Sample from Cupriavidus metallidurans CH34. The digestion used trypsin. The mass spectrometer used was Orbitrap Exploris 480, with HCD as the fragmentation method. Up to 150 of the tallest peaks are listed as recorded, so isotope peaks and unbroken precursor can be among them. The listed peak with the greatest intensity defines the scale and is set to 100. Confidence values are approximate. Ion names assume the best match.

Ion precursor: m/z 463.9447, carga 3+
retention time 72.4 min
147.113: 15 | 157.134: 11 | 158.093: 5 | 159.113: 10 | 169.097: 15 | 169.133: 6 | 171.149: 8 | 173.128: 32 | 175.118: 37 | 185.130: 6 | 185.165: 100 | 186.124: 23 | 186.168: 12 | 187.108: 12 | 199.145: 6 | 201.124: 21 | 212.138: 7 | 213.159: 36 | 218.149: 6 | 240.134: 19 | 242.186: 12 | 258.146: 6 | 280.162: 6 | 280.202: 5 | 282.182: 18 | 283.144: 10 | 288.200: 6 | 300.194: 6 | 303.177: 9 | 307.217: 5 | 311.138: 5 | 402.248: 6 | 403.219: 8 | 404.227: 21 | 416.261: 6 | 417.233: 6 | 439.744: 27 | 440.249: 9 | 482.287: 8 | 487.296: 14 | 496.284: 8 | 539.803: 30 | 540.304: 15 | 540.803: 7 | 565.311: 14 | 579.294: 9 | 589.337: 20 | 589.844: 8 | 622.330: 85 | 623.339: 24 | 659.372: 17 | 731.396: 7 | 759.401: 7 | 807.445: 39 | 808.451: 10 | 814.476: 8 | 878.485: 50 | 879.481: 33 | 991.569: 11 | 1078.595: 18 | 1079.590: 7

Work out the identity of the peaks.
157.134 -> int(IA-CO), 158.093 -> y1-NH3, 159.113 -> int(VS-CO), 169.097 -> int(VS-H2O), 171.149 -> int(VV-CO), 173.128 -> int(SI-CO), 175.118 -> y1, 185.130 -> int(IA), 185.165 -> a2, 186.168 -> a2 isotope, 187.108 -> int(VS), 199.145 -> int(VV), 201.124 -> int(SI), 213.159 -> b2, 282.182 -> int(VSI-H2O), 300.194 -> int(VSI), 402.248 -> y3, 404.227 -> y6++, 439.744 -> y7++, 440.249 -> y7++ isotope, 496.284 -> y8++, 539.803 -> y9++, 540.304 -> y9++ isotope, 540.803 -> y9++ 2nd isotope, 565.311 -> y4, 589.337 -> y10++, 589.844 -> y10++ isotope, 622.330 -> y5, 623.339 -> y5 isotope, 807.445 -> y6, 808.451 -> y6 isotope, 878.485 -> y7, 879.481 -> y7 isotope, 991.569 -> y8, 1078.595 -> y9, 1079.590 -> y9 isotope

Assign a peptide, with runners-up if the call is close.
LVVSIAK[+57.0215]GYLNR
Certainty: 90%